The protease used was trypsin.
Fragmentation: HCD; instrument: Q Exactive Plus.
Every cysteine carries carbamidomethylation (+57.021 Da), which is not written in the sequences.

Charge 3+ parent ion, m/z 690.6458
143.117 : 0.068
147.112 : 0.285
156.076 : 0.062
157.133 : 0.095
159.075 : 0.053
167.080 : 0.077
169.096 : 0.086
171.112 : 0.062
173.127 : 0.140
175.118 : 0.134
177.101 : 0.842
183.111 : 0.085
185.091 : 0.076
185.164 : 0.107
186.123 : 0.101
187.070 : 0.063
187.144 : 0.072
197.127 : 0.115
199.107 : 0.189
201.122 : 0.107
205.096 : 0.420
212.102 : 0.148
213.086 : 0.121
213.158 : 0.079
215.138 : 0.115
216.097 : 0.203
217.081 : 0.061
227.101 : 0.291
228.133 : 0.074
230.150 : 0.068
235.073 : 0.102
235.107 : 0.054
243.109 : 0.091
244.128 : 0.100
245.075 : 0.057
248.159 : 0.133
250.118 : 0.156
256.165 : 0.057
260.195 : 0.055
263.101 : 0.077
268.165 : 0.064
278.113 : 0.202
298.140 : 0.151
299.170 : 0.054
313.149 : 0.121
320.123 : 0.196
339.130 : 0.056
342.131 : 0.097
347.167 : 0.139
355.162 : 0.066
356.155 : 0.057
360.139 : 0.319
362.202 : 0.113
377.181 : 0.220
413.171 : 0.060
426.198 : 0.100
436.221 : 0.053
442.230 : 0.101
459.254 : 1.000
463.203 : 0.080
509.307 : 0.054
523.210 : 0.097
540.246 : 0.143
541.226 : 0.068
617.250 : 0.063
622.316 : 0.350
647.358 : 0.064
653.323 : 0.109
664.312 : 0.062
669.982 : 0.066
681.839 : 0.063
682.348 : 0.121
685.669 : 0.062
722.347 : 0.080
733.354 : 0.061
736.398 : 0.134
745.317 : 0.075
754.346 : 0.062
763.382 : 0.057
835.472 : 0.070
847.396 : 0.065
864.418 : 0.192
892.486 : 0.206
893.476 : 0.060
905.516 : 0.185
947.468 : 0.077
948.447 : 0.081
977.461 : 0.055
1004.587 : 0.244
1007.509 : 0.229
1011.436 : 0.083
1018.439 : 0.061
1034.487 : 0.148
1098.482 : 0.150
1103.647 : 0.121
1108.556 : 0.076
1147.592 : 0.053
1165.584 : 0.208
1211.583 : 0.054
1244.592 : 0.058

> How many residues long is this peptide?
Number of residues: 19.

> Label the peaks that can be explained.
147.112 y1, 248.159 y2, 362.202 y3, 459.254 y4, 622.316 y5, 864.418 y7, 1098.482 y9, 205.096 b2, 320.123 b3, 617.250 b6, 745.317 b8, 230.150 y2-H2O, 442.230 y4-NH3, 733.354 y6-NH3, 847.396 y7-NH3, 1034.487 y9-CH4SO, 754.346 y14-NH3^2, 177.101 a2, 243.109 int. GAN, 298.140 int. PEA, 299.170 int. ANL, 313.149 int. PNT, 342.131 int. DPE, 355.162 int. PEAG, 426.198 int. PEAGA

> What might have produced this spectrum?
GFDPEAGANLSM[+15.9949]NQYPNTK
Probability correct: 0.99

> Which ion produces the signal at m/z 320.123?
The identity of the m/z 320.123 peak is b3: the first 3 residues (GFD), charge 1+.

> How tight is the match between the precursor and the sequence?
theoretical_mz=690.6459; error=-0.2 ppm.